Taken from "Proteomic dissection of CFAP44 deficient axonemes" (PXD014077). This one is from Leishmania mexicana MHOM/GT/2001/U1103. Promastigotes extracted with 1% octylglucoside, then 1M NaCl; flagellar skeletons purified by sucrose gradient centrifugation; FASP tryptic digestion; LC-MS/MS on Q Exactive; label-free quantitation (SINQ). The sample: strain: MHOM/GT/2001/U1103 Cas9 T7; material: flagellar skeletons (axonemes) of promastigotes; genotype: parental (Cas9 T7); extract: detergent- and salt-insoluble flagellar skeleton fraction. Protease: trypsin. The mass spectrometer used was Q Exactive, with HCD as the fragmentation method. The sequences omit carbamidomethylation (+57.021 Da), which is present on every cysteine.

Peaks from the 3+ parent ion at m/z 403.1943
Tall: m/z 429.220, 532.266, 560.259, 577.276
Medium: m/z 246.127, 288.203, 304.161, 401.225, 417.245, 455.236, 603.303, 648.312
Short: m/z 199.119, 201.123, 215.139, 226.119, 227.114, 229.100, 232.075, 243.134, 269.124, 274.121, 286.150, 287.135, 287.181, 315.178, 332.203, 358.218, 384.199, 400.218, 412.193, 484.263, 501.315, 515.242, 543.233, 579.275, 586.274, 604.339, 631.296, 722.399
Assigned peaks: 215.139 int LE-CO, 227.114 b2-NH3+, 232.075 int AC, 243.134 int LE, 246.127 int CL-CO, 274.121 int CL, 286.150 y2-H2O+, 287.135 y2-NH3+, 287.181 a3+, 304.161 y2+, 315.178 b3+, 400.218 y3-NH3+, 401.225 a4+, 412.193 b4-NH3+, 417.245 y3+, 429.220 b4+, 532.266 a5+, 543.233 b5-NH3+, 560.259 b5+, 577.276 y4+, 603.303 a6+, 631.296 b6+, 648.312 y5+
Interpretation: RSANMACLER
Match probability: 99%
Modifications: only the fixed ones
Matched intensity: 83%
Organism: Leishmania mexicana
Observed mass: 1206.561 Da
Order not shown by the fragments: R1-A3, E9-R10